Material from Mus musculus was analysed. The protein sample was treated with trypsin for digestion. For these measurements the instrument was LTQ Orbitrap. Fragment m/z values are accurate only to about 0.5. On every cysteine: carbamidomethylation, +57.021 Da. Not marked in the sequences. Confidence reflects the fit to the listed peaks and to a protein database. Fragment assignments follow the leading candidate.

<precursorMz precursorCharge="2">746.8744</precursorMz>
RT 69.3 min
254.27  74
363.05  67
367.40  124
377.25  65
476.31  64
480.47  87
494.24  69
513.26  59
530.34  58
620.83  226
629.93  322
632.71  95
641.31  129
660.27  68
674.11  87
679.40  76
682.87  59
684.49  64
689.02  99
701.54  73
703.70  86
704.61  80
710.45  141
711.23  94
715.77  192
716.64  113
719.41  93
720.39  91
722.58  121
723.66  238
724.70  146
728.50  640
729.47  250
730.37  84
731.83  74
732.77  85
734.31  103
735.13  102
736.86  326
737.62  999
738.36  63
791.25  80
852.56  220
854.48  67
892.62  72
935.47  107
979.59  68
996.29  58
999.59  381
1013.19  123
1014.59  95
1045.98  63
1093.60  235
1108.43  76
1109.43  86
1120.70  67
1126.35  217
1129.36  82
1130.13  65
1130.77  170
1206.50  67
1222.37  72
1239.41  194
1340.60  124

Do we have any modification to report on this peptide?
Yes, this peptide has a heavy SILAC label on K12.

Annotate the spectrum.
mz,ion
254.27,y2 +TK[+6.0201]
367.40,y3 +I
480.47,y4 +I
723.66,y6 +NE
852.56,y7 +E
999.59,y8 +F
1130.77,y9 +M
629.93,y10(2+) +Q
703.70,y11(2+) +F
363.05,b3 +SFQ
494.24,b4 +M
641.31,b5 +F
1126.35,b9
1239.41,b10 +I
1340.60,b11 +T
476.31,b4-H2O
996.29,b8-NH3
1108.43,b9-H2O
1109.43,b9-NH3
737.62,prec-H2O(2+)
724.70,y6+i

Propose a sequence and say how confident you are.
SFQMFENEIITK[+6.0201]
Assignment confidence: secure, 99%
Alternative assignments: none

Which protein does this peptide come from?
Dedicator of cytokinesis protein 1 (Dock1, Q8BUR4), residues 1120 to 1131.

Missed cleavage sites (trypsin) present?
No site was missed.

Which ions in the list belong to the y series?
y2, y3, y4, y6, y7, y8, y9, y10 and y11.